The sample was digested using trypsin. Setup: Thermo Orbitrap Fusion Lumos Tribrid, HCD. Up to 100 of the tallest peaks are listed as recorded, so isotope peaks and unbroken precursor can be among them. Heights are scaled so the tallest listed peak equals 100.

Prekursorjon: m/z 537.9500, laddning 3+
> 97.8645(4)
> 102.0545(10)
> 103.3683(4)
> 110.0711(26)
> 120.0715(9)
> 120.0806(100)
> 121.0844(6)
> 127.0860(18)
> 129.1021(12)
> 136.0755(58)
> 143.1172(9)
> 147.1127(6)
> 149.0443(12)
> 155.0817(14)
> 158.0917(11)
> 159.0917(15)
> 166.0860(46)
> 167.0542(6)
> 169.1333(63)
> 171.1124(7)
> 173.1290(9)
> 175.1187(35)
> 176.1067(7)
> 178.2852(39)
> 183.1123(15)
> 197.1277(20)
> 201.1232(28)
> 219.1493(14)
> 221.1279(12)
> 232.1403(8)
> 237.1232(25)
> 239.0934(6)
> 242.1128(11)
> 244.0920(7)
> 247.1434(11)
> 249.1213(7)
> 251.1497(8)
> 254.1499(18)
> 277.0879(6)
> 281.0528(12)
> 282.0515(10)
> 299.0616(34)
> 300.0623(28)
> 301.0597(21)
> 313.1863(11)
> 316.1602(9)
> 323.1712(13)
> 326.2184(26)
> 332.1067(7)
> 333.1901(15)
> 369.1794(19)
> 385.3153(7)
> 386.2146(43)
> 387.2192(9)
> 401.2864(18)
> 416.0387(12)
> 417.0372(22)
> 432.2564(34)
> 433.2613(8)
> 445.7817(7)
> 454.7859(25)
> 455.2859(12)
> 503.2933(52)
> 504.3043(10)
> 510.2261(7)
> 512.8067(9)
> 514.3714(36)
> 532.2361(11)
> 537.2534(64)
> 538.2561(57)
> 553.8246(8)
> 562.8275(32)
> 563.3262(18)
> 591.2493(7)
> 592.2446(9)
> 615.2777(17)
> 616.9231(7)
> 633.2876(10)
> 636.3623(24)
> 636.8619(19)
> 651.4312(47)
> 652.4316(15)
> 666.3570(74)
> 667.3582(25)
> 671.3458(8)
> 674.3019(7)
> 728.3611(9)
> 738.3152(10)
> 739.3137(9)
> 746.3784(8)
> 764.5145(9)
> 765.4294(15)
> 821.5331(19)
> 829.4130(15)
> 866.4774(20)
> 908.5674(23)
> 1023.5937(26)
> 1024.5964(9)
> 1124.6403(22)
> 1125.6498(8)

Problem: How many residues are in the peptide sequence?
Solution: Peptide length = 15 residues.

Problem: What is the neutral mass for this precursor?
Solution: Neutral mass = 3 × (m/z − 1.00728) = 1610.828 Da.

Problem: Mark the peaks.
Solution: 127.0860 a2; 136.0755 imm. Y; 155.0817 b2; 158.0917 y1-NH3; 175.1187 y1; 232.1403 y2; 254.1499 b3; 316.1602 y3-NH3; 333.1901 y3; 369.1794 b4; 432.2564 y4; 433.2613 y4+i; 503.2933 y5; 532.2361 b5; 615.2777 b6-H2O; 633.2876 b6; 666.3570 y6; 667.3582 y6+i; 728.3611 b7-H2O; 746.3784 b7; 765.4294 y7; 829.4130 b8-H2O; 866.4774 y8

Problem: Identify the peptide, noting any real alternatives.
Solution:
1. PGVDYTITVYAVTGR (confidence 0.99)

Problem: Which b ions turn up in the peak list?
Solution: b2, b3, b4, b5, b6 and b7.